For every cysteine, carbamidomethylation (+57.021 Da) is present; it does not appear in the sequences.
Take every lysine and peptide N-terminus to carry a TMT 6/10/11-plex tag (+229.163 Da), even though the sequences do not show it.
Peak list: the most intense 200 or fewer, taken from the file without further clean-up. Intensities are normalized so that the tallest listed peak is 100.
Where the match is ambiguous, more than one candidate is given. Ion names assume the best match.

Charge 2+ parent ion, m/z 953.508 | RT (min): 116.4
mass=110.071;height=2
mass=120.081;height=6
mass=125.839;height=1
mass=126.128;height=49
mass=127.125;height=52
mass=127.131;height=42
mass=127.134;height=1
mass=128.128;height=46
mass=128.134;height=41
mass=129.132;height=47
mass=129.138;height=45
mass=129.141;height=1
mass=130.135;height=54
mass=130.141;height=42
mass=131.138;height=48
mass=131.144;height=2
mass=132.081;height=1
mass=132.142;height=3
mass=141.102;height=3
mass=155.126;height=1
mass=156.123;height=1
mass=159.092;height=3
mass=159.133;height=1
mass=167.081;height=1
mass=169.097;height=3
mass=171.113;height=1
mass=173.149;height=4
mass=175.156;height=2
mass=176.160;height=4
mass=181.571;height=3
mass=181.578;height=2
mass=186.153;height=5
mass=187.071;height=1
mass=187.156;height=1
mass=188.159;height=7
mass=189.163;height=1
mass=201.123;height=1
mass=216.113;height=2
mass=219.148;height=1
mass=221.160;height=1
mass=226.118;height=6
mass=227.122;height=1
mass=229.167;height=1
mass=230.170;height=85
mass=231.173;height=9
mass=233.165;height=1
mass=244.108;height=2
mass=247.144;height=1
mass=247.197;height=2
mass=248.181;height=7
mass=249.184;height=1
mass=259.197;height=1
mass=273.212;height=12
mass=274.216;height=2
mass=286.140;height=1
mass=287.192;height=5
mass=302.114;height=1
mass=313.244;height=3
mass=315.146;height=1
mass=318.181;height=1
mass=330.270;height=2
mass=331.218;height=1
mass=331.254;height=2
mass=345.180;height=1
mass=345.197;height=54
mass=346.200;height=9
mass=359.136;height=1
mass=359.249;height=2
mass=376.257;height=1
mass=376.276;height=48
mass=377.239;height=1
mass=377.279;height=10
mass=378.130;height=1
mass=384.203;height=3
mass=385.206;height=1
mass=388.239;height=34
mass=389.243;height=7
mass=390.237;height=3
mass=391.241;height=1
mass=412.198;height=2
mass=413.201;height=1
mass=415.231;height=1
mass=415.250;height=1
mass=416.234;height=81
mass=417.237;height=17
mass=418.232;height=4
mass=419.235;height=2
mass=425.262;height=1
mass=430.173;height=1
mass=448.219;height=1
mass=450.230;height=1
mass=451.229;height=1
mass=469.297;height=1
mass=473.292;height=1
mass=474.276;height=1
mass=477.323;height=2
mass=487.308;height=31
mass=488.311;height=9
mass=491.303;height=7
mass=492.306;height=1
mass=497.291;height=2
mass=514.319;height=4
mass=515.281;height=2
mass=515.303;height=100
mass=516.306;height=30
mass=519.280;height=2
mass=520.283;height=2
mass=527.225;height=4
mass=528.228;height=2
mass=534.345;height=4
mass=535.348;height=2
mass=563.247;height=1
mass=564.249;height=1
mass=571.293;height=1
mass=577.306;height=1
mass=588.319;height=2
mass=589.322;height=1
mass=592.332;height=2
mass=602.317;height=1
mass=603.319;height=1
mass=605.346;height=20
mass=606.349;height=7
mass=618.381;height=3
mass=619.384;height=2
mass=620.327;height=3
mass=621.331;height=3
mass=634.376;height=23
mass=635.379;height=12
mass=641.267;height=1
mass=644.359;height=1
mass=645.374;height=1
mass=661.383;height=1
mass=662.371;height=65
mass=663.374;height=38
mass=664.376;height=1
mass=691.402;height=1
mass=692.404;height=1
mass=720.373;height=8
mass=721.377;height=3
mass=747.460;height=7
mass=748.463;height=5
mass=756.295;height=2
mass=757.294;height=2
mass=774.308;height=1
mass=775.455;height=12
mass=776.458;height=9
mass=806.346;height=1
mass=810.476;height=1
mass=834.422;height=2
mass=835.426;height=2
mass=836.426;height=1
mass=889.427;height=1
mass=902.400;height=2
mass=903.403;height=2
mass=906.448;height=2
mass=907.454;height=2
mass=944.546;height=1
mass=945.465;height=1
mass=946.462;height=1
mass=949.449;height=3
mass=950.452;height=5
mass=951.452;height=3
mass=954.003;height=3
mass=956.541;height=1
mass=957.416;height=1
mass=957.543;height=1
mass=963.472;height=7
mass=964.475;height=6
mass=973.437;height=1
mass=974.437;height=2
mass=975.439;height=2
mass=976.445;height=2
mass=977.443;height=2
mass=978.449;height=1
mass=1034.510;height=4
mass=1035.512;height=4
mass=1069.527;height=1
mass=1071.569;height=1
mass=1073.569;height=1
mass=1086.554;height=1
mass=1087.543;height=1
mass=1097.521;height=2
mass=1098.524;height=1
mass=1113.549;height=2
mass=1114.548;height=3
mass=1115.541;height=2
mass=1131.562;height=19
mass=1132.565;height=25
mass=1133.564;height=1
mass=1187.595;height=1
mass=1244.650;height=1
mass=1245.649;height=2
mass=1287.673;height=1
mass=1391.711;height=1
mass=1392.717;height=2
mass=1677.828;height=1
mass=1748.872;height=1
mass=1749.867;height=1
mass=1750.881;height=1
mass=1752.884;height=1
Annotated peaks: F immonium 120.081; reporter 126.128; reporter 127.125; reporter 127.131; reporter 127.134; reporter 128.128; reporter 128.134; reporter 129.132; reporter 129.138; reporter 129.141; reporter 130.135; reporter 130.141; reporter 131.138; reporter 131.144; reporter isotope 132.142; PA-CO internal 141.102; W immonium 159.092; PA internal 169.097; AV internal 171.113; GW-CO internal 216.113; VF-CO internal 219.148; PAG internal 226.118; PAG internal isotope 227.122; cleaved tag 230.170; cleaved tag isotope 231.173; GW internal 244.108; VF internal 247.144; WD internal 302.114; AGW internal 315.146; AVF internal 318.181; b1+ 345.197; b1+ isotope 346.200; GWD internal 359.136; y1-NH3+ 359.249; y1+ 376.276; y1+ isotope 377.279; a2+ 388.239; a2+ isotope 389.243; PAGW internal 412.198; b2+ 416.234; b2+ isotope 417.237; AGWD internal 430.173; y2-H2O+ 473.292; y2-NH3+ 474.276; a3+ 487.308; a3+ isotope 488.311; y2+ 491.303; y2+ isotope 492.306; b3-H2O+ 497.291; b3+ 515.303; b3+ isotope 516.306; PAGWD internal 527.225; PAGWD internal isotope 528.228; y3-NH3+ 588.319; y3-NH3+ isotope 589.322; y3+ 605.346; y3+ isotope 606.349; a4+ 634.376; a4+ isotope 635.379; PAGWDN internal 641.267; b4-H2O+ 644.359; b4+ 662.371; b4+ isotope 663.374; b4+ 2nd isotope 664.376; y4+ 720.373; y4+ isotope 721.377; a5+ 747.460; a5+ isotope 748.463; b5+ 775.455; b5+ isotope 776.458; y5-NH3+ 889.427; y5+ 906.448; y5+ isotope 907.454; y6-H2O+ 945.465; y6-H2O+ isotope 946.462; y6+ 963.472; y6+ isotope 964.475; y7+ 1034.510; y7+ isotope 1035.512; y8-H2O+ 1113.549; y8+ 1131.562; y8+ isotope 1132.565; y8+ 2nd isotope 1133.564; y9+ 1244.650; y10+ 1391.711; y10+ isotope 1392.717
First choice: DAVFIPAGWDNDK
Reliability: 0.99
Chemical formula: C82[13C]8H134N18[15N]2O25 | Matched intensity: 87% | Backbone bonds with an ion: 12 of 12 | Protein: Cytoplasmic dynein 1 light intermediate chain 1 (Dync1li1, Q8R1Q8) | Order not fixed by the main ion series: none

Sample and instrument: Taxonomy: Mus musculus. Sample details: strain: C57BL/6J background; material: hippocampus; time: postnatal day 20; extract: total proteome (phospho-enrichment flow-through), high-pH reversed-phase fraction; tmt mix: 5 control and 5 Ndr1/2 double knockout hippocampi; fraction: high-pH fraction 4. The proteins underwent trypsin digestion. The peptide ions were fragmented by HCD; the mass spectrometer was Orbitrap Eclipse.